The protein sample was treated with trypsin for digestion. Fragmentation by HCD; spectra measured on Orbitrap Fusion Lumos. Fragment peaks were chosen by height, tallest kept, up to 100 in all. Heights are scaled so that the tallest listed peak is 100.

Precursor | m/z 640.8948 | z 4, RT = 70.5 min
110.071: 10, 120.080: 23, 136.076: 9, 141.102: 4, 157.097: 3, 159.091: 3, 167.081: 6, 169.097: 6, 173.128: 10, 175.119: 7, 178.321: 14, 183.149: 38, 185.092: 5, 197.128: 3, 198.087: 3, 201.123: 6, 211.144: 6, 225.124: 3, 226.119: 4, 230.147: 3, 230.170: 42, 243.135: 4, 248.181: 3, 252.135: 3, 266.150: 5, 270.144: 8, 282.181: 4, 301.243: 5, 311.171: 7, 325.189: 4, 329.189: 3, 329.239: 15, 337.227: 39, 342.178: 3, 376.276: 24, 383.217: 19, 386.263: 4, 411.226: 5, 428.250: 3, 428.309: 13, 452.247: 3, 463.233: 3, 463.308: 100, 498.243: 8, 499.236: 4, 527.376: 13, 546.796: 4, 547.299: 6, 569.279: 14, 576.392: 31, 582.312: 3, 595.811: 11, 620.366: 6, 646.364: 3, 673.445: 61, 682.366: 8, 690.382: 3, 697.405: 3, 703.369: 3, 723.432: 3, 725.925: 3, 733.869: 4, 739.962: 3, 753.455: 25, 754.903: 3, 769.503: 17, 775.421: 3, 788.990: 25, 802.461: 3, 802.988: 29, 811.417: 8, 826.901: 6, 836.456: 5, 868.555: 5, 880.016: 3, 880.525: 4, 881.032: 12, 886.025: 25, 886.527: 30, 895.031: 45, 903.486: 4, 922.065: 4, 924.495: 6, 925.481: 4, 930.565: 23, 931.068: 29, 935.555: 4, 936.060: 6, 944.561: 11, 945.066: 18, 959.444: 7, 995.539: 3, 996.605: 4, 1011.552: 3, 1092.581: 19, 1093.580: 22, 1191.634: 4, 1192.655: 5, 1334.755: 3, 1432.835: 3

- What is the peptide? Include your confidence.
  [+229.1629]-VVVLEVQQRPQVPSVPISK[+229.1629]
Assignment confidence: 0.99

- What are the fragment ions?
  463.31 y2; 673.45 y4; 895.03 b14²⁺; 230.17 whole tag; 337.23 y4²⁺; 183.15 internal-PI-CO; 576.39 y3; 886.53 b14-H2O²⁺ isotope; 802.99 b12²⁺; 886.03 b14-H2O²⁺; 753.46 b11²⁺; 376.28 y1; 945.07 b15²⁺ isotope; 769.50 b5; 329.24 b1; 428.31 b2; 527.38 b3; 944.56 b15²⁺; 173.13 internal-IS-CO; 211.14 internal-PI; 201.12 internal-IS; 167.08 internal-PS-H2O; 936.06 b15-NH3²⁺; 185.09 internal-PS; 301.24 a1; 243.14 internal-LE; 226.12 internal-PQ; 325.19 internal-PQV; 935.56 b15-H2O²⁺; 225.12 internal-LE-H2O; 157.10 internal-PS-CO; 197.13 internal-VP

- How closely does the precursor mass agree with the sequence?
  The expected m/z is 640.8952, making the error -0.7 ppm.

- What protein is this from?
  Ubiquitin carboxyl-terminal hydrolase 19 (USP19, O94966), residues 772 to 790.

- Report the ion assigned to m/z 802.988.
  You are looking at b12²⁺ at m/z 802.988, which corresponds to the first 12 residues (VVVLEVQQRPQV), charge 2+.